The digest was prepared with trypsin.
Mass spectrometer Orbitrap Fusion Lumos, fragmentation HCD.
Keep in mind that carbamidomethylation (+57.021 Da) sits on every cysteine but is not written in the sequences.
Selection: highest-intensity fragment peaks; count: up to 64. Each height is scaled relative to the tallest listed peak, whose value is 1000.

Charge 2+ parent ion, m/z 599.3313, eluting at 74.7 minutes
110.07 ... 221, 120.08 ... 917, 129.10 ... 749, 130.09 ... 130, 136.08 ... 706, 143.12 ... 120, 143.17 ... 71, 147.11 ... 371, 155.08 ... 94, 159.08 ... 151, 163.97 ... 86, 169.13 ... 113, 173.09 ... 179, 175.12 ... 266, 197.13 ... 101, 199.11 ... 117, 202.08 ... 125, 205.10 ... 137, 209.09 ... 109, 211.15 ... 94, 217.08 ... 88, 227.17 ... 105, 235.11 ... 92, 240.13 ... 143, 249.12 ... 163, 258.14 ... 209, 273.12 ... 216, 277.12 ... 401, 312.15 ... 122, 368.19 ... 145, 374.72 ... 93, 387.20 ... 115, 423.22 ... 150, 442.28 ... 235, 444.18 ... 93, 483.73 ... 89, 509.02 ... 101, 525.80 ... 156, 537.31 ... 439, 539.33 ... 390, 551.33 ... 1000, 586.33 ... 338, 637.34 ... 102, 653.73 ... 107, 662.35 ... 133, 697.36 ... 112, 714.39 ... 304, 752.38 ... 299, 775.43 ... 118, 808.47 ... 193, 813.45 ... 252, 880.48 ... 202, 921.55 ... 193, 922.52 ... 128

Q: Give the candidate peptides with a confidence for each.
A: FGLKDTIFEK (0.99)

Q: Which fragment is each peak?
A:
- 120.08: F immonium
- 129.10: y1-H2O+
- 130.09: y1-NH3+
- 147.11: y1+
- 205.10: b2+
- 258.14: y2-H2O+
- 423.22: y3+
- 525.80: y9++
- 662.35: b6+
- 752.38: y6+
- 775.43: b7+
- 880.48: y7+
- 922.52: b8+

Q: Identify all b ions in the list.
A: b2, b6, b7 and b8.

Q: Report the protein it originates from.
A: (thale cress) hypothetical protein (AT9943_LOCUS16536, A0A7G2F559), residues 186 to 195; the same sequence is also encoded elsewhere (other genes: 4).

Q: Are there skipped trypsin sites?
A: Missed cleavage count: 1; located after K4.